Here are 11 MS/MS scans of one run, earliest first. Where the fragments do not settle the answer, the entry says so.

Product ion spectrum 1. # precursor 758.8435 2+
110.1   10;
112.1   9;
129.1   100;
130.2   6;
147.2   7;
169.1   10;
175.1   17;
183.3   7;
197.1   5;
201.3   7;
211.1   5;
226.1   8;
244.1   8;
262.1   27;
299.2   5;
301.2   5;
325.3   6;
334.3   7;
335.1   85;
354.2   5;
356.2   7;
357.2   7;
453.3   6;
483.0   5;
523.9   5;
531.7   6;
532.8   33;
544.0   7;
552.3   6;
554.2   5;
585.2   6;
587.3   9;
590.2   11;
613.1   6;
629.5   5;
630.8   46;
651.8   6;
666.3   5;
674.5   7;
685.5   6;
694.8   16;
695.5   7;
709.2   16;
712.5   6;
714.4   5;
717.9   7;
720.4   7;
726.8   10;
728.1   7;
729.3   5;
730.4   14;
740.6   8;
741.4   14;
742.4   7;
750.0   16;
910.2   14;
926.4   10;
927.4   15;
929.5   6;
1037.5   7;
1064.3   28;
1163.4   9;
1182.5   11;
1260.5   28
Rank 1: GAKPVHW(+31.99)C(+57.02)VDC(+57.02)R
Posterior probability: 90%
Runners-up: none in contention
Peak labels: 129.1 b2 | 335.1 y2 | 630.8 y9²⁺ | 532.8 y7²⁺ | 1260.5 y9 | 1064.3 y7 | 175.1 y1 | 709.2 y5 | 694.8 y10²⁺ | 750.0 precursor-H2O²⁺ | 927.4 y6 | 910.2 y6-NH3 | 730.4 y11²⁺ | 590.2 b6 | 1182.5 b10 | 110.1 immonium H | 1163.4 y8 | 453.3 b5 | 354.2 b4

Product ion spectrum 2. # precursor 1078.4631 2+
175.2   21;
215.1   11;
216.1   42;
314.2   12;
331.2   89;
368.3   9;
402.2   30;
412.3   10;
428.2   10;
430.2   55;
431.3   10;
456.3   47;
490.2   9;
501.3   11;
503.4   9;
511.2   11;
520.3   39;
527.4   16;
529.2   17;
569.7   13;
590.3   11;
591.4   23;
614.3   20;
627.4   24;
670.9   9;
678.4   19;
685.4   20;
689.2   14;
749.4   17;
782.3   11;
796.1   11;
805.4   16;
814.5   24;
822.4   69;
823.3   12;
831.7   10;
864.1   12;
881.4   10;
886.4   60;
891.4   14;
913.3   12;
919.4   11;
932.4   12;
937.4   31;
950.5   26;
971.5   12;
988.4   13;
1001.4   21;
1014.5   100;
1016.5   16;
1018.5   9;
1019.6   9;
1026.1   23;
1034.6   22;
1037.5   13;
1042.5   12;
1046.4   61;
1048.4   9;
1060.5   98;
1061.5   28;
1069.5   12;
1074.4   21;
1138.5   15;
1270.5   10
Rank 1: SQDVVC(+57.02)VDDHN(+0.98)HASAPM(+15.99)TR
Posterior probability: 99%
Runners-up: none in contention
Peak labels: 331.2 b3 | 886.4 y8 or b8-NH3 | 430.2 b4 | 216.1 b2 | 520.3 y4 | 402.2 a4 | 814.5 y14²⁺ | 591.4 y5 | 1001.4 y9 or b9-NH3 | 175.2 y1 | 678.4 y6 | 529.2 b5 | 749.4 y7 | 1138.5 y10 or b10-NH3 | 689.2 b6 | 864.1 y15²⁺ | 1069.5 precursor-H2O²⁺ | 314.2 b3-NH3 | 511.2 b5-H2O | 501.3 a5 or y9²⁺ | 1270.5 b11 | 431.3 b4 13C | 1018.5 b9

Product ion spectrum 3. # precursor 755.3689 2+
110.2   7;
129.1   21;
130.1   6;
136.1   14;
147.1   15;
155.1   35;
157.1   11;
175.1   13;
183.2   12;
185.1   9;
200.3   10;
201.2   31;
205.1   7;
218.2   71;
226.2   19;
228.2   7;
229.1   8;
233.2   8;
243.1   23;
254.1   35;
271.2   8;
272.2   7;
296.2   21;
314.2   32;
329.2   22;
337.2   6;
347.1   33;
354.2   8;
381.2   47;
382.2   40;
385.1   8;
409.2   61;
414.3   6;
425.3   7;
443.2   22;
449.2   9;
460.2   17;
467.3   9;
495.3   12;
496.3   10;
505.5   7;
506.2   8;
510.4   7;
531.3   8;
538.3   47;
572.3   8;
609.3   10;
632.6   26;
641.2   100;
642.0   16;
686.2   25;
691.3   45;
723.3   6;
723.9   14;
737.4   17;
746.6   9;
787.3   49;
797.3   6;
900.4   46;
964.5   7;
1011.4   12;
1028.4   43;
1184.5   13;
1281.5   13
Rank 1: EVPGVQLTNEGD(-18.01)NR
Posterior probability: 75%
Runners-up: none in contention
Peak labels: 641.2 y12²⁺ | 787.3 y7 | 900.4 y8 | 691.3 y13²⁺ | 1028.4 y9 | 201.2 a2 | 686.2 y6 | 443.2 y4 | 1184.5 y11 | 1281.5 y12 | 175.1 y1 | 1011.4 y9-NH3 | 157.1 y1-H2O | 746.6 precursor-H2O²⁺ | 229.1 b2 | 572.3 y5 | 385.1 y7-H2O²⁺ | 723.3 b7

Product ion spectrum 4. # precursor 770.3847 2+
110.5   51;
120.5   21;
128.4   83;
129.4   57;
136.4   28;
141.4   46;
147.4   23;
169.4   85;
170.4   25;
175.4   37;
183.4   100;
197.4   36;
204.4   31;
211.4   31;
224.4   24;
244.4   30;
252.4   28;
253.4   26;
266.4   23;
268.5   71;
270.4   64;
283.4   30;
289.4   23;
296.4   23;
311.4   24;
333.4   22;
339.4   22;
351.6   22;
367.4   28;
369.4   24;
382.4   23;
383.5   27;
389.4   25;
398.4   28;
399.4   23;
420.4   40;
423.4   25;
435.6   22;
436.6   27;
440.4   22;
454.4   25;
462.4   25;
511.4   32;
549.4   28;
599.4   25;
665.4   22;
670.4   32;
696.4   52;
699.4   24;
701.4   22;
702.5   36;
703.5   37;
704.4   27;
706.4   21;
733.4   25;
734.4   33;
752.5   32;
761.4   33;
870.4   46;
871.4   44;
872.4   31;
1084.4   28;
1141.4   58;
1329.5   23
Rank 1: (+26.02)-ALGMNDELAHSSIR
Posterior probability: 85%
Runners-up: none in contention
Peak labels: 183.4 a2 | 268.5 b3 | 270.4 y2-H2O | 1141.4 y10 | 110.5 immonium H | 870.4 b8 | 175.4 y1 | 761.4 precursor-H2O²⁺ | 670.4 y6 | 211.4 b2 | 383.5 y7-H2O²⁺ | 462.4 y4 | 599.4 y5 | 665.4 y12²⁺

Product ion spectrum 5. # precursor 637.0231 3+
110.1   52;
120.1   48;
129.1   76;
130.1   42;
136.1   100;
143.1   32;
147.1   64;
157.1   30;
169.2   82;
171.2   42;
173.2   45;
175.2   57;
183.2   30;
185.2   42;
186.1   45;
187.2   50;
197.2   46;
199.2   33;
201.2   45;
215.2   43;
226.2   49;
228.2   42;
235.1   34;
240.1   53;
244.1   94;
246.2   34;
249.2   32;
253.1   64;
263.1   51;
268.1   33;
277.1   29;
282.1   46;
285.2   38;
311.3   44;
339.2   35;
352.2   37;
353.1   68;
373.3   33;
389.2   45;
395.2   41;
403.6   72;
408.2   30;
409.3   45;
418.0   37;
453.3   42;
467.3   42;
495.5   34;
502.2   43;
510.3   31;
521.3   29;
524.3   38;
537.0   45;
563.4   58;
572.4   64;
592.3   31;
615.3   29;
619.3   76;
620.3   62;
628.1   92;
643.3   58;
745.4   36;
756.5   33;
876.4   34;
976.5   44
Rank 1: DHVTK(+57.02)PVVGYIAGVTAPK
Posterior probability: 60%
Runners-up: none in contention
Peak labels: 136.1 immonium Y | 244.1 y2 | 129.1 y1-H2O | 147.1 y1 | 572.4 y6 | 253.1 b2 | 643.3 y7 | 110.1 immonium H | 226.2 y2-H2O | 976.5 y10 | 467.3 b8²⁺ | 453.3 b4 | 352.2 b3 | 756.5 y8

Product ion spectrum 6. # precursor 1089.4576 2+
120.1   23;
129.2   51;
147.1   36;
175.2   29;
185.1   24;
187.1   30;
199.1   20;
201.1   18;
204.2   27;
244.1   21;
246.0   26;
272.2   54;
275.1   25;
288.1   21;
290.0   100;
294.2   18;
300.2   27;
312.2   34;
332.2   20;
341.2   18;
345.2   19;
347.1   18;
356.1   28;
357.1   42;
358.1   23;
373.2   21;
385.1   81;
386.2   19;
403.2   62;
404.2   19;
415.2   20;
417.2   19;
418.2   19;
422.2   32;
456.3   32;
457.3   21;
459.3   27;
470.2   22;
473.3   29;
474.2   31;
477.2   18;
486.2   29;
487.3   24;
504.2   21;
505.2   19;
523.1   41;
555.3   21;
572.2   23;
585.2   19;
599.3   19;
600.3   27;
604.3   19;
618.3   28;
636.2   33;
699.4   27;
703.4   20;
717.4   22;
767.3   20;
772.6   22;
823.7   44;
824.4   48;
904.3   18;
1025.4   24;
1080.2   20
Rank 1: EC(+57.02)IAFGDGMNDAEMLTM(+15.99)AGK selected as M+1
Posterior probability: 99%
Runners-up: none in contention
Peak labels: 290.0 b2 | 385.1 b3-H2O | 403.2 b3 | 129.2 y1-H2O | 523.1 y5 | 147.1 y1 | 636.2 y6 | 456.3 b4-H2O | 422.2 y4 | 474.2 b4 | 187.1 y2-NH3 | 204.2 y2 | 275.1 y3 | 120.1 immonium F | 1080.2 precursor-H2O²⁺ | 767.3 y7 | 386.2 b3-H2O 13C

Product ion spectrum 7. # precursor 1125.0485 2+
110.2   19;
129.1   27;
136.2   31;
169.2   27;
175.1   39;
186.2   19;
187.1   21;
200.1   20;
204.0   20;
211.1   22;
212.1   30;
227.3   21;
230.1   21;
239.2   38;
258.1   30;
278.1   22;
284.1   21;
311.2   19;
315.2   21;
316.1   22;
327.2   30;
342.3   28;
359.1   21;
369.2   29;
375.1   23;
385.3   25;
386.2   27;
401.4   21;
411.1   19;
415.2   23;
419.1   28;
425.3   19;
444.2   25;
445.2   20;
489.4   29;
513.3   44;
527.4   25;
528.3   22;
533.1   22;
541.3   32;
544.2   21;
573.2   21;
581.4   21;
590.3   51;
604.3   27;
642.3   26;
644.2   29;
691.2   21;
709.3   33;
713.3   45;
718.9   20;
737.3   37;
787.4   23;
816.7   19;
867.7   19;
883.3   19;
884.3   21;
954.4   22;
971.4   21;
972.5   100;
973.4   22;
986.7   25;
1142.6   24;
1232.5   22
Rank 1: (+42.01)-LTEM(+15.99)GFPC(+57.02)IGLPGTIDNDIK
Posterior probability: 40%
Runners-up: none in contention
Peak labels: 972.5 y9 | 590.3 b5 | 239.2 b2-H2O | 737.3 b6 | 709.3 a6 | 129.1 y1-H2O | 386.2 b3 | 604.3 y5 | 1142.6 y11 | 375.1 y3 | 973.4 y9 13C | 533.1 b4

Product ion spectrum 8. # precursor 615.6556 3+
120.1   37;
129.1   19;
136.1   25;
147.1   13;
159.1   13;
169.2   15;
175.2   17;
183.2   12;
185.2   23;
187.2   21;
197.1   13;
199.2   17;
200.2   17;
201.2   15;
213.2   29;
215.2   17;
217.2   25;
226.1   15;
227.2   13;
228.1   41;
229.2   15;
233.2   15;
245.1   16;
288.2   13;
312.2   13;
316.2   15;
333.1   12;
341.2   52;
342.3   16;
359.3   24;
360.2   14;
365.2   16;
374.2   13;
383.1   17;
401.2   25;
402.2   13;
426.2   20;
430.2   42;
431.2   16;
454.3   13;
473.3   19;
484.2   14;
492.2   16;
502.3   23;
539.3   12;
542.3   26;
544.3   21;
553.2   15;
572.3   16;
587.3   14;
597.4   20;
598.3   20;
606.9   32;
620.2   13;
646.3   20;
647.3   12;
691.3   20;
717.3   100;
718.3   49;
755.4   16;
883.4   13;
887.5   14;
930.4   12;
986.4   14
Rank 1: none found

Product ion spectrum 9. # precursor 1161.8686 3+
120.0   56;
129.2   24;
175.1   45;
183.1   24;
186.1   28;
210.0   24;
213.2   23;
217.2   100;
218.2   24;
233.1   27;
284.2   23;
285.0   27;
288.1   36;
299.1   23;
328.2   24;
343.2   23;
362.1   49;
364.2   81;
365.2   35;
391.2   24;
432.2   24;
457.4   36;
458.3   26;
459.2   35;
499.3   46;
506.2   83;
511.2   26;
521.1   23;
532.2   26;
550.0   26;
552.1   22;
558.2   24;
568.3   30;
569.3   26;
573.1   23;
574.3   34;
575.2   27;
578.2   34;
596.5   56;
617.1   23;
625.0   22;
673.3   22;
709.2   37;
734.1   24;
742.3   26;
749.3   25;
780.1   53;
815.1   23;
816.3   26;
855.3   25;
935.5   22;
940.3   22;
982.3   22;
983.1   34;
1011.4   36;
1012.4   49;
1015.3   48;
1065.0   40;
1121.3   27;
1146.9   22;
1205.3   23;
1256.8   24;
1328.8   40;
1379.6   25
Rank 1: unidentified

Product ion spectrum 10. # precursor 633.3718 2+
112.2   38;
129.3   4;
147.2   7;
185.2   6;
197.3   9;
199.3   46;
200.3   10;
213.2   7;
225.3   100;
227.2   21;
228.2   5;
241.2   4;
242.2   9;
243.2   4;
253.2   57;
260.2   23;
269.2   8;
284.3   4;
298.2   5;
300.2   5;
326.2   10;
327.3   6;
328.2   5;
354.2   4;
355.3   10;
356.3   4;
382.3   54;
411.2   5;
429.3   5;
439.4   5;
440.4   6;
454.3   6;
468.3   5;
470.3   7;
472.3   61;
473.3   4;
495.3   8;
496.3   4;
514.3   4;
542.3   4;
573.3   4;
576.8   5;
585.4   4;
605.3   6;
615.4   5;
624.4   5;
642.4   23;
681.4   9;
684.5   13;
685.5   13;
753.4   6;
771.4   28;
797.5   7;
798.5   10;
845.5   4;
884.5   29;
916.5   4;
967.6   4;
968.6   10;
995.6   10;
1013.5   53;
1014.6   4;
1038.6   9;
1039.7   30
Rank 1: (+26.02)-ILEIEGLPDLK
Posterior probability: 85%
Runners-up: none in contention
Peak labels: 225.3 a2 | 472.3 y4 | 253.2 b2 | 382.3 b3 | 1013.5 y9 | 112.2 a1 | 884.5 y8 | 771.4 y7 | 642.4 y6 | 260.2 y2 | 995.6 y9-H2O | 681.4 b6 | 242.2 y2-H2O | 495.3 b4 | 147.2 y1 | 753.4 y7-H2O | 454.3 y4-H2O | 473.3 y4 13C | 585.4 y5 | 354.2 a3 | 1014.6 y9 13C | 496.3 b4 13C

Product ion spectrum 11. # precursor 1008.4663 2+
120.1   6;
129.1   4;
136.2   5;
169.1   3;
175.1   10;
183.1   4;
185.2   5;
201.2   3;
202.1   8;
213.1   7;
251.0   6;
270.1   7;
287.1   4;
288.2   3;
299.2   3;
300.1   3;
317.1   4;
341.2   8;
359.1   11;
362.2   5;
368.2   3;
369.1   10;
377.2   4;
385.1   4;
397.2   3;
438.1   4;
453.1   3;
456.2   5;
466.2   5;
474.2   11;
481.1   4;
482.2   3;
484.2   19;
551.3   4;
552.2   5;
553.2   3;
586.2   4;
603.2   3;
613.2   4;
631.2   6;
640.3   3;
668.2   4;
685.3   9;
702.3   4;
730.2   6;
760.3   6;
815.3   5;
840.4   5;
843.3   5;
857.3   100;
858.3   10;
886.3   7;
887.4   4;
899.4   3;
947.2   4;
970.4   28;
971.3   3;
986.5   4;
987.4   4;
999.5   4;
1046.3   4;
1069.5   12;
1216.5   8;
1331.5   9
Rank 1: NSDPDGVDFVIPGNDDAIR
Posterior probability: 99%
Runners-up: none in contention
Peak labels: 857.3 y8 | 970.4 y9 | 1069.5 y10 | 359.1 y3 | 474.2 y4 | 175.1 y1 | 858.3 y8 13C | 1331.5 y12 | 685.3 b7 or y6-H2O | 1216.5 y11 | 202.1 b2 | 270.1 y2-H2O | 120.1 immonium F | 760.3 y7 | 456.2 y4-H2O | 947.2 b9 | 317.1 b3 | 586.2 b6 | 1046.3 b10 | 999.5 precursor-H2O²⁺ | 668.2 b7-NH3 | 971.3 y9 13C

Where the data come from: Derived from Salmonella phage SPN3US. Sample conditions: material: cells; medium: M9CA medium with glucose. The digesting enzyme was trypsin. MS used: Orbitrap Fusion Lumos. The fragment scans are low resolution (about ±0.5 m/z).